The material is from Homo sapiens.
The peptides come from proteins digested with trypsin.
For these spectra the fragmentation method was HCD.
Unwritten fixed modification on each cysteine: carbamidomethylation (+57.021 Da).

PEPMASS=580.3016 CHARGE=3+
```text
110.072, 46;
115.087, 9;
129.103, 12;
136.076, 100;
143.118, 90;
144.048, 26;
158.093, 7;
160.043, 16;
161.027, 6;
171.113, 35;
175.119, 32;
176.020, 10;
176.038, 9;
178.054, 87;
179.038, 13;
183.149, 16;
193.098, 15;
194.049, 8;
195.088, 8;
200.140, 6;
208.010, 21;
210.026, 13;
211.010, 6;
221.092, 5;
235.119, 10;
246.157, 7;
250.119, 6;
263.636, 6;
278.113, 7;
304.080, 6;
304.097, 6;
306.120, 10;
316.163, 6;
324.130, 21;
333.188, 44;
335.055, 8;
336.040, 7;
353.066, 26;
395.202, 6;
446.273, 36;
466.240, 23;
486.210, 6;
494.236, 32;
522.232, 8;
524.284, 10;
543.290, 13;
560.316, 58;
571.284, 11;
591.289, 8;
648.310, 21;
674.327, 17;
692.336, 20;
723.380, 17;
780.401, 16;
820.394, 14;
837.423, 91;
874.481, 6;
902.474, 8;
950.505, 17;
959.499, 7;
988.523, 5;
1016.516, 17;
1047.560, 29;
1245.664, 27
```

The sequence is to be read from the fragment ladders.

The precursor at m/z 580.3016, charge 3+, has a neutral mass of 1737.883 Da.

Start at 19.018 (water plus a proton) and follow the y series from the C-terminus:
y1 175.119: +156.101 = R
y2 246.157: +71.038 = A
y3 333.188: +87.031 = S
y4 446.273: +113.085 = L/I
y5 560.316: +114.043 = N
y6 723.380: +163.064 = Y
y7 780.401: +57.021 = G
y8 837.423: +57.022 = G
y9 950.505: +113.082 = L/I
y10 1047.560: +97.055 = P
y12 1245.664: +198.104 = maybe P + T; order not shown
Interval from the last y ion to the full peptide (MH+): 493.23 = an unassigned stretch

Take a proton (1.007) as the start and read the b series from the N-terminus:
b2 171.113: +170.106 = maybe A + V, or G + L/I; order not shown
b? 494.236: +323.123 = maybe H + W; order not shown
b? 591.289: +97.053 = P
b? 692.336: +101.047 = T
b? 902.474: +210.138 = maybe L/I + P; order not shown
b? 959.499: +57.025 = G
b? 1016.516: +57.017 = G

What the steps support is [170.106][323.123]PTPLGGYNLSAR; they leave the rest open. Leu and Ile weigh the same, so both are written L.

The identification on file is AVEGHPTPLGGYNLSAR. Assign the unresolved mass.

The gap of 170.106 is AV, calculated 170.106.
The gap of 323.123 is EGH, calculated 323.123.
Its calculated mass is 1737.880 Da, and the precursor gives 1737.883.

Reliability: confident
Fragment ions:
mz,ion
175.12,y1
246.16,y2
333.19,y3
446.27,y4
560.32,y5
723.38,y6
780.40,y7
837.42,y8
950.51,y9
1047.56,y10
524.28,y10^2+
1245.66,y12
171.11,b2
494.24,b5
591.29,b6
692.34,b7
395.20,b8^2+
902.47,b9
959.50,b10
1016.52,b11
158.09,y1-NH3
316.16,y3-NH3
543.29,y5-NH3
820.39,y8-NH3
674.33,b7-H2O
143.12,a2
466.24,a5
874.48,a9
988.52,a11
193.10,int. GY-CO
195.09,int. GH
221.09,int. GY
235.12,int. HP
250.12,int. YN-CO
278.11,int. YN
306.12,int. EGH-H2O
324.13,int. EGH
110.07,immonium H
136.08,immonium Y